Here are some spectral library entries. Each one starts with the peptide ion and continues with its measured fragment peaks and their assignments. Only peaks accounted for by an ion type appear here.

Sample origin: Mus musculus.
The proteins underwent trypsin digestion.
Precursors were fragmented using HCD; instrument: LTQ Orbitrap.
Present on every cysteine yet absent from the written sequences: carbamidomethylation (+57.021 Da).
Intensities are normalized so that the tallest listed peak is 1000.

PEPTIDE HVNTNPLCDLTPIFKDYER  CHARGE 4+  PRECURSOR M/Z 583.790
	566.268   1000 b5
	1067.551   901 y8
	857.414   335 y6
	276.065   320 CD internal
	534.280   280 y8 2+
	389.149   248 LCD internal
	778.873   216 y12 2+
	183.149   208 PL-CO internal
	136.076   197 imm Y
	237.134   193 b2
	1168.598   183 y9
	548.258   158 b5-H2O
	467.225   152 y3
	283.638   151 b5 2+
	710.347   150 y5
	175.119   129 y1
	452.225   125 b4
	209.140   111 a2
	201.124   106 DL-CO internal
	274.632   105 b5-H2O 2+
	970.499   89 y7
	490.195   87 CDLT internal
	110.071   78 imm H
	434.215   76 b4-H2O
	120.081   75 imm F
	133.043   72 imm C(cam)
	333.166   67 b3-H2O
	698.859   66 y11 2+
	1281.684   61 y10
	538.272   60 a5
	351.177   60 b3
	229.118   59 DL internal
	332.163   58 b6 2+
	211.144   57 PL internal
	1050.527   57 y8-NH3
	486.202   49 PLCD internal
	770.368   43 y12-NH3 2+
	769.866   41 y12-H2O 2+
	215.138   22 LT internal
	1396.711   22 y11
Confidence: almost certain

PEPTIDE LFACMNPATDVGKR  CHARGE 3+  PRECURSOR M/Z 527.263
	843.467   1000 y8
	120.081   690 imm F
	233.165   633 a2
	675.377   434 y6
	232.075   389 AC internal
	459.303   330 y4
	957.510   266 y9
	175.119   252 y1
	261.160   222 b2
	1088.546   147 y10
	422.235   143 y8 2+
	186.123   128 GK internal
	406.121   123 CMN internal
	264.083   116 CM-CO internal
	413.231   111 y8-H2O 2+
	360.235   109 y3
	825.458   107 y8-H2O
	292.078   106 CM internal
	133.043   106 imm C(cam)
	746.413   104 y7
	574.331   102 y5
	660.313   93 y12 2+
	204.079   86 AC-CO internal
	212.103   48 NP internal
	737.312   48 b6
Confidence: almost certain